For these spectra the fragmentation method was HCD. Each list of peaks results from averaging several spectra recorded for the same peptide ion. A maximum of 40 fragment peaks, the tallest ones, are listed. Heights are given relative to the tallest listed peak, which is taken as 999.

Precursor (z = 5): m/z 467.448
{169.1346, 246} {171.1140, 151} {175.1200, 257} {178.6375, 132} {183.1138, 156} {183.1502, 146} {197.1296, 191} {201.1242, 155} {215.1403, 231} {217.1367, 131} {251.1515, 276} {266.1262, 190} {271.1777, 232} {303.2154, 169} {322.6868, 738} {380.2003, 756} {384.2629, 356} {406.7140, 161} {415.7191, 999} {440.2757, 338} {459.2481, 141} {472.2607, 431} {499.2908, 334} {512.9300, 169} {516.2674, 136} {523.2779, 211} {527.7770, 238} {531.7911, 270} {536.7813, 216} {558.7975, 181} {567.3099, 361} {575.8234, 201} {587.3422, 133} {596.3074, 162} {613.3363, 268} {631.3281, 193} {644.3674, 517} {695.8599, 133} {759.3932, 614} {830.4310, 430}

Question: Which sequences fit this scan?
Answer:
- KAAIDNAIHQAQELAN[+0.9840]GFHRK - 0.99

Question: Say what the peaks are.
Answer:
b2-NH3 183.1138
IH internal 251.1515
HQ internal 266.1262
b3 271.1777
y2 303.2154
y5 2+ 322.6868
y6 2+ 380.2003
b4 384.2629
y7 2+ 415.7191
y3 440.2757
b9-NH3 2+ 459.2481
y8 2+ 472.2607
b5 499.2908
y13 3+ 512.9300
b10-NH3 2+ 523.2779
y9-H2O 2+ 527.7770
b10 2+ 531.7911
y9 2+ 536.7813
b11-NH3 2+ 558.7975
b11 2+ 567.3099
y4 587.3422
b6-NH3 596.3074
b6 613.3363
y5 644.3674
b13 2+ 695.8599
y6 759.3932
y7 830.4310